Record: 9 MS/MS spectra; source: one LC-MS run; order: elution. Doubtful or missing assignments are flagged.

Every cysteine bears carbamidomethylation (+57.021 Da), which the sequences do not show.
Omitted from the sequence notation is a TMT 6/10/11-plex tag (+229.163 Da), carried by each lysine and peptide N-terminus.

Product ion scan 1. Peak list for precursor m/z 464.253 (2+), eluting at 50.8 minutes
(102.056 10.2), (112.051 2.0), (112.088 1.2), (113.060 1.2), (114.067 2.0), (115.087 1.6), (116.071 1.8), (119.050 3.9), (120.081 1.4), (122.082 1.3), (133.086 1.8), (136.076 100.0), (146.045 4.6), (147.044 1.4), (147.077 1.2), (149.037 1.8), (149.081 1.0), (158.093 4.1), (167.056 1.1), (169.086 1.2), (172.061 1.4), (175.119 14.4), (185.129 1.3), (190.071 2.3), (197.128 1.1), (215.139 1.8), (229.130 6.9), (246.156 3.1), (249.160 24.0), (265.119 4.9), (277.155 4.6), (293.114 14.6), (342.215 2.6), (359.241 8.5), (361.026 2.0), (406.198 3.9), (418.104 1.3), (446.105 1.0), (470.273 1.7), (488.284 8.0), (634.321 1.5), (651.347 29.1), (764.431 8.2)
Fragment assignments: no assignments
Leading candidate: unassigned

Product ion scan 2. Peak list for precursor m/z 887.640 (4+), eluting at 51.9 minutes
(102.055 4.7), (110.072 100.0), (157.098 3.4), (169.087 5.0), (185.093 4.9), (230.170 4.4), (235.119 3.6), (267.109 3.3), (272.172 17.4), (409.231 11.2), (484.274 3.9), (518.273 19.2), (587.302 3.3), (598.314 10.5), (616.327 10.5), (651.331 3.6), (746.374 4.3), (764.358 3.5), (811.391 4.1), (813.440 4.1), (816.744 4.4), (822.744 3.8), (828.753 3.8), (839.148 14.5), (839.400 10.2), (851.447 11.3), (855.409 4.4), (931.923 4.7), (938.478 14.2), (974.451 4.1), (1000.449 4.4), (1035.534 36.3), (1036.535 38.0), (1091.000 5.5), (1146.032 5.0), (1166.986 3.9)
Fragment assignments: 272.172 y2, 409.231 y3, 651.331 y5, 851.447 y7, 938.478 y8, 1035.534 y9, 518.273 y9^2, 616.327 b4, 484.274 b3-H2O, 598.314 b4-H2O, 157.098 int PS-CO, 185.093 int PS, 235.119 int HP, 267.109 int EH, 102.055 immonium E, 110.072 immonium H, 230.170 intact tag, 1036.535 y9 M+1
Leading candidate: ANSNLT(ph)LTDTEHENTET(ph)DHPSSLQNHPR
How sure: doubtful, 10%
Other contenders: ANS(ph)NLTLTDTEHENTET(ph)DHPSSLQNHPR [doubtful, 10%]; ANSNLT(ph)LTDT(ph)EHENTETDHPSSLQNHPR [doubtful, 10%]; ANSNLT(ph)LTDTEHENT(ph)ETDHPSSLQNHPR [doubtful, 5%]; anything else [leaning, 65%]
Too few site-determining ions to place the modification firmly.

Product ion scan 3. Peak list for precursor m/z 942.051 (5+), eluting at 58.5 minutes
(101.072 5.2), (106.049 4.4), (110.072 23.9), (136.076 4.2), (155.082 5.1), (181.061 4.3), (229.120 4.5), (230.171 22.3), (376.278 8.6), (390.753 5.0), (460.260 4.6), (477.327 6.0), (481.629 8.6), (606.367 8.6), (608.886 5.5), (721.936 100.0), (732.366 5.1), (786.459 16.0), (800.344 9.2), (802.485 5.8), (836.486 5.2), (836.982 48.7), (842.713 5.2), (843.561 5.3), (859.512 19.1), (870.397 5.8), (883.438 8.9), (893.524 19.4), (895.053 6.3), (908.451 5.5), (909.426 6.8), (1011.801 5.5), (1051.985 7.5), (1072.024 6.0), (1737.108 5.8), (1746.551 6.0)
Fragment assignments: no assignments
Leading candidate: no reliable match

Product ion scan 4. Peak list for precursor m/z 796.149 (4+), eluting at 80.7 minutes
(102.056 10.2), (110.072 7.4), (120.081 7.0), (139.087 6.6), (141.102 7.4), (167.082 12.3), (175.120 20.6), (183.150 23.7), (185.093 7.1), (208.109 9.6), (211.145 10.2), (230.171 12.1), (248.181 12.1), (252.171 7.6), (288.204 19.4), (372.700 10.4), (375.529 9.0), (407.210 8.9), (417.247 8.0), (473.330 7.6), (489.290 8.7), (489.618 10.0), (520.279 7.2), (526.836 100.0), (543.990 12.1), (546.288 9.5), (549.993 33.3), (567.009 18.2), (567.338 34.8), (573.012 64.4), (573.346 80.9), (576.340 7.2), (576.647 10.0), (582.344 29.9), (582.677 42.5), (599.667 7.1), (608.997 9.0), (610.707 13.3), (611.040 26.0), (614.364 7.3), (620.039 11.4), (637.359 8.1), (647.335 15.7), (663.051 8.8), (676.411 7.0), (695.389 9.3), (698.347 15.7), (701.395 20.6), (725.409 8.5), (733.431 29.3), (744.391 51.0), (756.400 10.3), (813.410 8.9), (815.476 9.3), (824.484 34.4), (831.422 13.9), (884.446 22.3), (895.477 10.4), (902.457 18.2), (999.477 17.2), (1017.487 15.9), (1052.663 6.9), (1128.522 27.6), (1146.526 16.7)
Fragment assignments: 175.120 y1, 288.204 y2, 417.247 y3, 546.288 y4, 647.335 y5, 744.391 y6, 372.700 y6^2, 676.411 b8^2, 733.431 b9^2, 489.290 b9^3, 407.210 y7-H3PO4^2, 884.446 y8-H3PO4, 999.477 y9-H3PO4, 1128.522 y10-H3PO4, 1052.663 b5-H2O, 526.836 b5-H2O^2, 824.484 b11-H3PO4^2, 102.056 immonium E, 230.171 intact tag
Leading candidate: ERPKTPPSNLS(ph)PIEDAS(ph)PTEELR
How sure: tentative, 45%
Other contenders: ERPKT(ph)PPSNLS(ph)PIEDASPTEELR [tentative, 40%]; ERPKT(ph)PPS(ph)NLSPIEDASPTEELR [doubtful, 5%]
Too few site-determining ions to place the modification firmly.

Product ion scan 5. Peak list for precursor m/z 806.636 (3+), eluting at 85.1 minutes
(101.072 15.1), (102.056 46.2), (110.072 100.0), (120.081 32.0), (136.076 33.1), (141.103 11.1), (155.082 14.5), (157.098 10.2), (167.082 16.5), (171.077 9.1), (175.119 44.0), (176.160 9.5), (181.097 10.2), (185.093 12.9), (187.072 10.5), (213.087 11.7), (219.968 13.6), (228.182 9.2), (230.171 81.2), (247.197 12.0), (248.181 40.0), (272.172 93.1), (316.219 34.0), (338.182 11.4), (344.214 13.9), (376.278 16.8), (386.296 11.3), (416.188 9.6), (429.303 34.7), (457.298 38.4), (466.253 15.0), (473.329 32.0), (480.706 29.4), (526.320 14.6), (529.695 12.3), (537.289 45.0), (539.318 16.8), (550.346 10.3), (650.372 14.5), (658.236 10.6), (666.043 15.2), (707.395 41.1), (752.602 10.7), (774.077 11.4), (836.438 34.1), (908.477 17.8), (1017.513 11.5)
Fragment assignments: no assignments
Leading candidate: unassigned

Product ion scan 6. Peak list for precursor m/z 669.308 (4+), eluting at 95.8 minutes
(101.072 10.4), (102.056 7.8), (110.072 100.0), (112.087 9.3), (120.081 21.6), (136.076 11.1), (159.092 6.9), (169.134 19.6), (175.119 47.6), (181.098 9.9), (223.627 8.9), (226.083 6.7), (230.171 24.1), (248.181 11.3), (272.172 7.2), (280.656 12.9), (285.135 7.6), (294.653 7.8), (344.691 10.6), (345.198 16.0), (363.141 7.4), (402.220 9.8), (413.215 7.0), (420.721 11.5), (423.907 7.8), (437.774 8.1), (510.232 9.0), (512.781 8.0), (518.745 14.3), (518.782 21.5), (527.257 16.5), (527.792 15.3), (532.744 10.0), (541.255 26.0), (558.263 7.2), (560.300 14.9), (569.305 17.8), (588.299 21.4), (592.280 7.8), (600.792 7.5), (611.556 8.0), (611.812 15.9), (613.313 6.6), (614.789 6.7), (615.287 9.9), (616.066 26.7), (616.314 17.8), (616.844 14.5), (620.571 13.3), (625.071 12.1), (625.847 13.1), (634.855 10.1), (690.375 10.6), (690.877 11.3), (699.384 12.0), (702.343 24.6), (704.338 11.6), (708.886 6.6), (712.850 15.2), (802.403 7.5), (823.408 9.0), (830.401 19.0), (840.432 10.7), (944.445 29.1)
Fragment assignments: 175.119 y1, 223.627 y3^2, 344.691 y5^2, 345.198 b1, 402.220 b2, 588.299 b3, 702.343 b4, 830.401 b5, 944.445 b6, 541.255 b7^2, 614.789 b8^2, 558.263 y4-NH3, 527.792 y9-H3PO4^2, 532.744 b7-NH3^2, 712.850 b10-H3PO4^2, 560.300 a3, 802.403 a5, 285.135 int HF, 101.072 immonium Q, 102.056 immonium E, 110.072 immonium H, 112.087 immonium R-NH3, 120.081 immonium F, 159.092 immonium W, 230.171 intact tag, 615.287 b8^2 M+1
Leading candidate: DGWNQNHFIT(ph)PVS(ph)TLERDR
How sure: tentative, 60%
Other contenders: DGWNQNHFIT(ph)PVST(ph)LERDR [tentative, 40%]
Too few site-determining ions to place the modification firmly.

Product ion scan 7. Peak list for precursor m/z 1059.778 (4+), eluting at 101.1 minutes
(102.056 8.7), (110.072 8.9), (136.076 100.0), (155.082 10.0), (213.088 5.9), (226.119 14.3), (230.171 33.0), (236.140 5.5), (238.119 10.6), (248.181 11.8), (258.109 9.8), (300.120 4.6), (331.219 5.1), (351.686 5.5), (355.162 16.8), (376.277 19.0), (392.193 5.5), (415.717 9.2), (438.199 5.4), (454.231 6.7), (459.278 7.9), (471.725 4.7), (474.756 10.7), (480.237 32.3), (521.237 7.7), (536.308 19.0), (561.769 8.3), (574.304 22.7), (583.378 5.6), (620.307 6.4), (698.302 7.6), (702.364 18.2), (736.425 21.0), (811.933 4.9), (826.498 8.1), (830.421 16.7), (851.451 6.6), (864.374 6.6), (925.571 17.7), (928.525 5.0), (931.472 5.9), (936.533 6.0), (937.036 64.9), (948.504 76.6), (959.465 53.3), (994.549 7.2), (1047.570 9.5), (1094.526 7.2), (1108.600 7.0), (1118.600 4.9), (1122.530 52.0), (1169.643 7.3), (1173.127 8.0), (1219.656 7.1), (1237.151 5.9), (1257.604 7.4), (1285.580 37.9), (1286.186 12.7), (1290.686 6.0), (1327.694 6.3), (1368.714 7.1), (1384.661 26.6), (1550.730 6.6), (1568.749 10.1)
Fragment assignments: 376.277 y1, 536.308 y2, 736.425 y4, 851.451 y5, 948.504 y6, 474.756 y6^2, 1047.570 y7, 1118.600 y8, 1219.656 y9, 1290.686 y10, 937.036 y13^2, 994.549 y14^2, 1108.600 y16^2, 1173.127 y17^2, 1237.151 y19^2, 331.219 b1, 459.278 b2, 574.304 b3, 702.364 b4, 830.421 b5, 959.465 b6, 1122.530 b7, 1384.661 b9, 931.472 y6-NH3, 928.525 y13-NH3^2, 1568.749 b11-H3PO4, 1550.730 b23-H2O^2, 155.082 int PG, 213.088 int DP, 226.119 int PQ, 258.109 int QE, 300.120 int PDS, 355.162 int PGAE, 454.231 int PGAEV, 583.378 int PQK, 826.498 int PQKATA, 102.056 immonium E, 136.076 immonium Y, 230.171 intact tag
Leading candidate: TQDQQEYYVTT(ph)PGAEVEDPQKATAVPDSLCK
How sure: fairly confident, 85%
Other contenders: TQDQQEYYVT(ph)TPGAEVEDPQKATAVPDSLCK [doubtful, 15%]
Too few site-determining ions to place the modification firmly.

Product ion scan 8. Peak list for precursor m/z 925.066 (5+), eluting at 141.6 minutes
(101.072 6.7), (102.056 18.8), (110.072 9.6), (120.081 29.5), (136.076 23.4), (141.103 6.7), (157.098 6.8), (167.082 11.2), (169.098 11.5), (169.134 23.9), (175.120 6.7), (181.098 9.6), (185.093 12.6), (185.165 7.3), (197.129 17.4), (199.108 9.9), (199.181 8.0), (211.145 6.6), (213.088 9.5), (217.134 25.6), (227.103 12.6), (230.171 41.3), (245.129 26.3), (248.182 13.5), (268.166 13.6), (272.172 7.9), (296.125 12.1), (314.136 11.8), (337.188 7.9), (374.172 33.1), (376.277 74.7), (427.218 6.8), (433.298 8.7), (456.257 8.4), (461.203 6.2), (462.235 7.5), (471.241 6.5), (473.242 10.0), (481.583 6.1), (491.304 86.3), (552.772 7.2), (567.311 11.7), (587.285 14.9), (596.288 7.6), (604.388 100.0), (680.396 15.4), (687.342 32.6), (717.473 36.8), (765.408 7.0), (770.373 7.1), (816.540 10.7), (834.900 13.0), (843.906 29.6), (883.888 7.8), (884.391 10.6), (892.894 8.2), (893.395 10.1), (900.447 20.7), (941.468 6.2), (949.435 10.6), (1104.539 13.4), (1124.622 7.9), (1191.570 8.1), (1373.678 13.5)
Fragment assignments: 376.277 y1, 491.304 y2, 604.388 y3, 717.473 y4, 816.540 y5, 567.311 b3, 680.396 b4, 941.468 b6, 471.241 b6^2, 1104.539 b7, 552.772 b7^2, 1191.570 b8, 596.288 b8^2, 892.894 b13^2, 949.435 b14^2, 462.235 b6-H2O^2, 587.285 b8-H2O^2, 1373.678 b10-H3PO4, 687.342 b10-H3PO4^2, 843.906 b13-H3PO4^2, 883.888 b13-H2O^2, 900.447 b14-H3PO4^2, 157.098 int PS-CO, 167.082 int PS-H2O, 169.134 int PV-CO, 185.093 int PS, 197.129 int PV, 199.108 int PE-CO, 211.145 int LP, 217.134 int PF-CO, 227.103 int PE, 245.129 int PF, 268.166 int PVA, 296.125 int PSE-H2O, 314.136 int PSE, 374.172 int PFE, 427.218 int PSEL, 461.203 int ESPF, 473.242 int PFEV, 102.056 immonium E, 110.072 immonium H, 120.081 immonium F, 136.076 immonium Y, 230.171 intact tag, 884.391 b13-H2O^2 M+1, 893.395 b13^2 M+1
Leading candidate: AEHICTYSLS(ph)PSELPVASVEKDS(ph)PESPFEVIIDK
How sure: tentative, 45%
Other contenders: AEHICTYSLS(ph)PSELPVASVEKDSPES(ph)PFEVIIDK [doubtful, 30%]; AEHICTYSLS(ph)PSELPVAS(ph)VEKDSPESPFEVIIDK [doubtful, 10%]
Too few site-determining ions to place the modification firmly.

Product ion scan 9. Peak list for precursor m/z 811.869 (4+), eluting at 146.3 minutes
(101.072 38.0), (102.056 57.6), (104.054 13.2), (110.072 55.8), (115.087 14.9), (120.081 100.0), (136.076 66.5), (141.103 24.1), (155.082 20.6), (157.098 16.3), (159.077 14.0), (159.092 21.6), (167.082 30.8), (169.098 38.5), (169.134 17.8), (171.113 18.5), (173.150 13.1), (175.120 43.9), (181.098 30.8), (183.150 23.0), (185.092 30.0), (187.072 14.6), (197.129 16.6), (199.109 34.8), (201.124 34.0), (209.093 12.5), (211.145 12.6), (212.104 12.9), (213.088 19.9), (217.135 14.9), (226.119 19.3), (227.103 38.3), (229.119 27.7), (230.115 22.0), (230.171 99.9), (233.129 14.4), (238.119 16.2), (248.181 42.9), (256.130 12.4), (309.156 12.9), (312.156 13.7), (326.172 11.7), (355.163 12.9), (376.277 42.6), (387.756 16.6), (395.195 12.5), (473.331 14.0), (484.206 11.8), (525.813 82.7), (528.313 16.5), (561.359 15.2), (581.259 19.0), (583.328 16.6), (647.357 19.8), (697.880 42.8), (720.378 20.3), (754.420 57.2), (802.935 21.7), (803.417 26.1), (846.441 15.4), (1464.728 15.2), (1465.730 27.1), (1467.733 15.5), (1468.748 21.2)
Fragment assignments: no assignments
Leading candidate: unknown

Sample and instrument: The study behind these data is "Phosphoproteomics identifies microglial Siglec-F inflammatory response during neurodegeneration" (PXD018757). The sample is from Mus musculus. Conditions of this sample: method: TMT labelled, phosphopeptide enrichment, LC-MS/MS. Cleaved with trypsin. MS2 fragmentation method: HCD.